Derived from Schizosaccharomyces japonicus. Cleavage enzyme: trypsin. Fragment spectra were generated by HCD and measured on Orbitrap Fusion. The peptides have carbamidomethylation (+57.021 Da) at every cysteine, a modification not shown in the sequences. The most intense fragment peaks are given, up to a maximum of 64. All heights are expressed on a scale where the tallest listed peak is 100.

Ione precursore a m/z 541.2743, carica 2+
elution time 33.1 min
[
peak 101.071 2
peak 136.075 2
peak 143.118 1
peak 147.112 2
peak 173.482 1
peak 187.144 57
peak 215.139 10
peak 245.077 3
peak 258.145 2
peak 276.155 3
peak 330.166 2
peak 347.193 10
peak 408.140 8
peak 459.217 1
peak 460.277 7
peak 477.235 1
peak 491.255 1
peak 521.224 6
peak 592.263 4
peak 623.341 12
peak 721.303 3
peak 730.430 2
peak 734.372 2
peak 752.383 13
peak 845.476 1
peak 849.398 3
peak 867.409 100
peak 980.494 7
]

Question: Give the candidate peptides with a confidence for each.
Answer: TLDEYLAEK
Probability: 99%
Alternatives: none

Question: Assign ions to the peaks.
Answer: y1 147.112 | y2 276.155 | y3 347.193 | y4 460.277 | y5 623.341 | y6 752.383 | y7 867.409 | y8 980.494 | b2 215.139 | b3 330.166 | y2-18 258.145 | y6-18 734.372 | y7-18 849.398 | a2 187.144 | int DE 245.077 | int DEY 408.140 | int EYLA 477.235 | int LDEY 521.224 | Y immonium 136.075

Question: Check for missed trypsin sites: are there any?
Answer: Zero missed sites.

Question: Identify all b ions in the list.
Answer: b2 and b3.

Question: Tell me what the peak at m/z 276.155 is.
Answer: Assignment for m/z 276.155: y2, i.e. the last 2 residues (EK), charge 1+.

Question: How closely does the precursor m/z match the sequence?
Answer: The calculated m/z comes out at 541.2742, for an error of +0.1 ppm.